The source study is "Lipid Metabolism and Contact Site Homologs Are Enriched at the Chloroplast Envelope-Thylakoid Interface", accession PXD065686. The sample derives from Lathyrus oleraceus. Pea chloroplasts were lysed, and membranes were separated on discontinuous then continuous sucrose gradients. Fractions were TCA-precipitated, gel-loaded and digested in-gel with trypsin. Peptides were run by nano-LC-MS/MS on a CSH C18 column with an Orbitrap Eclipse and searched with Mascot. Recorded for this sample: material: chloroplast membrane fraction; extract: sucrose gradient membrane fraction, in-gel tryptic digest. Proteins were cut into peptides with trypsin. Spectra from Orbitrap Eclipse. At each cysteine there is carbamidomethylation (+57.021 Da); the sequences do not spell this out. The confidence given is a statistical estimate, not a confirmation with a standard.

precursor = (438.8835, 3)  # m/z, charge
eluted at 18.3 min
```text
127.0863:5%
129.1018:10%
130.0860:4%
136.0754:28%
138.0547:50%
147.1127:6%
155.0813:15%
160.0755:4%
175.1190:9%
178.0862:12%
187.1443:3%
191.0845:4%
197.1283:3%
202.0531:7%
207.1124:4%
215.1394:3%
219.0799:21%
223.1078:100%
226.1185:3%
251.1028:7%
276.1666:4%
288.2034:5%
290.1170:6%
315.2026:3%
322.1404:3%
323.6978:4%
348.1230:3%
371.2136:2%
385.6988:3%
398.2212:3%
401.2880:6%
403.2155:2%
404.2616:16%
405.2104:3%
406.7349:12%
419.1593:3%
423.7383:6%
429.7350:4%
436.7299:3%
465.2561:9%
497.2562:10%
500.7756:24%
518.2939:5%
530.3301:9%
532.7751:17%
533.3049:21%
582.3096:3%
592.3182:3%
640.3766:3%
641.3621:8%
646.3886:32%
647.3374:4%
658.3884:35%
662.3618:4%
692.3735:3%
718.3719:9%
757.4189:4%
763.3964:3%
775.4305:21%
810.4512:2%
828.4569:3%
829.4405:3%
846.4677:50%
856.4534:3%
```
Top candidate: SYAM[Oxidation]AELETRK
Assignment confidence: 0.99
Modifications: oxidation on M4
Theoretical neutral mass: 1313.6286 Da
Precursor mass error: +0.1 ppm
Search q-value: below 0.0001
Protein: Clp R domain-containing protein (KIW84_013161, A0A9D5BJM7)
Location: 104-114
Observed mass: 1313.629 Da
Stretches of unproven order: S1-Y2, T9-R10
Peak identities: y1-H2O 129.1018; y1-NH3 130.0860; Imm-Y 136.0754; y1 147.1127; int. AM[Oxidation]-CO 191.0845; int. AM[Oxidation] 219.0799; a2 223.1078; b2 251.1028; int. AM[Oxidation]A 290.1170; b3 322.1404; y5++ 323.6978; int. M[Oxidation]AE 348.1230; y3 404.2616; int. AM[Oxidation]AE 419.1593; y7++ 423.7383; y8-CH4SO++ 465.2561; y8++ 497.2562; y9-CH4SO++ 500.7756; y9++ 532.7751; y4 533.3049; y5 646.3886; y6-H2O 757.4189; y6 775.4305; y7-H2O 828.4569; y7-NH3 829.4405; y7 846.4677